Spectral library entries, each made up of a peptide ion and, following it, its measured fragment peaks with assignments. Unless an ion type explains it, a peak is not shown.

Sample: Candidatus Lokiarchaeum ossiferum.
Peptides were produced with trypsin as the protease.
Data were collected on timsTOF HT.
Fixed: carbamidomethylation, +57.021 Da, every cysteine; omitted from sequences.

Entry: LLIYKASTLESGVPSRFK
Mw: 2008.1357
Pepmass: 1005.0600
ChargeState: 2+
masses: [340.257, 450.287, 503.319, 634.367, 689.875, 790.457, 835.438, 877.490, 986.582, 996.566, 1119.610, 1307.708, 1360.710, 1378.759]
heights: [8, 5, 9, 100, 7, 22, 11, 16, 6, 6, 8, 4, 5, 6]
ion: ["b3", "y3", "b4", "y5", "y13 2+", "y7", "y15 2+", "y8", "b9-NH3", "precursor-NH3 2+", "y10", "y12", "y13-H2O", "y13"]
Confidence: 0.90